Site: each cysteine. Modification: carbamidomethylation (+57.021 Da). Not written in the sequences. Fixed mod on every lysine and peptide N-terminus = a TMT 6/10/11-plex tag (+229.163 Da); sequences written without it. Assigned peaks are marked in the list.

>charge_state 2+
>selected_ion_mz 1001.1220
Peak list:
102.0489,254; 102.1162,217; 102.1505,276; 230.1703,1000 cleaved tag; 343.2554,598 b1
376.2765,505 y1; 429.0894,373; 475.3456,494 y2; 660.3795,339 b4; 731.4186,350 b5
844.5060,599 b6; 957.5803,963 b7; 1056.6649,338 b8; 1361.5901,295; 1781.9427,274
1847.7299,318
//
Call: ITSEALLVTQQLVK (99%)
Elemental formula: C85[13C]8H163N19[15N]2O26
Monoisotopic mass: 2000.2287 Da
Precursor mass error: +0.4 ppm
Bonds covered: 8 of 13
Taxon: Rattus norvegicus
Measured neutral mass: 2000.229 Da
Residues whose order the peaks leave open: T2-E4, T9-L12

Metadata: Sample source (organism): Rattus norvegicus. Experimental condition: strain: INS-1E; material: cell lysate; medium: Krebs-Ringer bicarbonate HEPES buffer; multiplexed conditions: high glucose 16.7 mM and low glucose 2.5 mM at 5, 30 and 60 min. Digestion: trypsin. Instrument: LTQ Orbitrap Elite.